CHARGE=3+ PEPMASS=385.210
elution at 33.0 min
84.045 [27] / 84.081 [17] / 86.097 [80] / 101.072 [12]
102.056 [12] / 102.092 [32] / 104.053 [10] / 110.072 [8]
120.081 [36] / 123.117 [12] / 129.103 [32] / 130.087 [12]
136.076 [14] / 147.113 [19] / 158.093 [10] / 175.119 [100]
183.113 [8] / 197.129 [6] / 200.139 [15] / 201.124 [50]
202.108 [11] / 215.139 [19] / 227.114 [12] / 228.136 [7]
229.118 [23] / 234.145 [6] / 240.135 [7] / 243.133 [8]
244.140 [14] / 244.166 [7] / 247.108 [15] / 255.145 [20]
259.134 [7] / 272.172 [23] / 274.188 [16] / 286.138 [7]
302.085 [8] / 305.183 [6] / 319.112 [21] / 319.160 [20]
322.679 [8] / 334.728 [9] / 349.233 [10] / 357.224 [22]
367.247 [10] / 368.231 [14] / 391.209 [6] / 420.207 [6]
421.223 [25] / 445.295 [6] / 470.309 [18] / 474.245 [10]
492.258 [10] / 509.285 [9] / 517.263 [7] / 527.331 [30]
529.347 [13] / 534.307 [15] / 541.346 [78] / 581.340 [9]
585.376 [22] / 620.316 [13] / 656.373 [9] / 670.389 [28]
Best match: SRFTQLM(+15.99)VR
Confidence: confident, 99%
Monoisotopic mass: 1152.6074 Da; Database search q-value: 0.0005; Source protein: UDP-glucose 6-dehydrogenase (UGD, D7FGR7); Organism: Ectocarpus siliculosus; Observed mass: 1152.608 Da
Peak annotations: 175.12: y1 | 274.19: y2 | 421.22: y3 | 534.31: y4 | 244.14: b2 | 391.21: b3 | 492.26: b4 | 620.32: b5 | 158.09: y1-NH3 | 357.22: y3-CH4SO | 470.31: y4-CH4SO | 227.11: b2-NH3 | 474.25: b4-H2O | 84.05: imm(Q-NH3) | 86.10: imm(L/I) | 101.07: imm(Q) | 104.05: imm(M) | 120.08: imm(F)

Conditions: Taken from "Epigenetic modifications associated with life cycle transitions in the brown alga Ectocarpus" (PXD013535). The sample derives from Ectocarpus siliculosus. Experimental condition: strain: Ec32; material: histones from isolated nuclei; extract: acid-extracted histones, SDS-PAGE gel band, protease digest. Cleavage enzyme: trypsin. Acquired on Q Exactive HF-X with HCD.